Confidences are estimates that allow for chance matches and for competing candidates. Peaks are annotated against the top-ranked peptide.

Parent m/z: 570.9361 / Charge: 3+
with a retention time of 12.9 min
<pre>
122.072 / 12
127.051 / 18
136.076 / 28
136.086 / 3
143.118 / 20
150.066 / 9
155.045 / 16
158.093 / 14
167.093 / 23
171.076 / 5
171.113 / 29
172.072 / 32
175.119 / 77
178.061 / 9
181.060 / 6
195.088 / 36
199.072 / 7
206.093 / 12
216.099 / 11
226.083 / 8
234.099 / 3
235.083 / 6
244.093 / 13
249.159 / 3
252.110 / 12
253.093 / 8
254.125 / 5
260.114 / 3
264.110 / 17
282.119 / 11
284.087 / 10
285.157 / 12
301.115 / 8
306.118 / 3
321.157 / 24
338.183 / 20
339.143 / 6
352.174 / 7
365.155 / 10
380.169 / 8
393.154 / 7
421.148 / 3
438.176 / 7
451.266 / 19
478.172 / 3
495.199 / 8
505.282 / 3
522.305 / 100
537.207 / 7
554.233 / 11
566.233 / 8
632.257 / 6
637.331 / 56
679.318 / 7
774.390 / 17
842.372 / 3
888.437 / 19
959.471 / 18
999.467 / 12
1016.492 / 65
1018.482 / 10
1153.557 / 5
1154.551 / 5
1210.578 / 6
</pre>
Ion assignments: {"y(1) +R": 175.119, "y(2) +Y": 338.183, "y(3) +L": 451.266, "y(4) +A": 522.305, "y(5) +D": 637.331, "y(6) +H": 774.390, "y(7) +N": 888.437, "y(8) +A": 959.471, "y(9) +G": 1016.492, "y(10) +H": 1153.557, "y(11) +G": 1210.578, "b(2) +LG": 171.113, "b(3) +N": 285.157, "y(1)-NH3": 158.093, "y(2)-NH3": 321.157, "y(4)-NH3": 505.282, "y(9)-NH3": 999.467, "a(2)": 143.118, "int GH-CO": 167.093, "int GN": 172.072, "int GH": 195.088, "int NE-CO": 216.099, "int NE-H2O": 226.083, "int NE": 244.093, "int NH": 252.110, "int HD": 253.093, "int SGH-H2O": 264.110, "int SGH": 282.119, "int GNE": 301.115, "int SGHG": 339.143, "int HGAN": 380.169, "int ANHD": 438.176, "immonium Y": 136.076, "y(10) isotope": 1154.551}
Rank 1: LGNESGHGANHDALYR
Probability: 99%
Calculated mass: 1709.7870 Da
Mass error: -0.3 ppm
Share of listed intensity explained: 77%
Backbone bonds with an ion: 13 of 15
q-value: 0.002
Precursor neutral mass: 1709.786 Da
Specificity: one end was not made by the enzyme
Order not shown by the fragments: L1-G2, E4-S5

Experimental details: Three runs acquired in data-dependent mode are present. Digestion of the proteins employed trypsin. For these spectra the fragmentation method was HCD.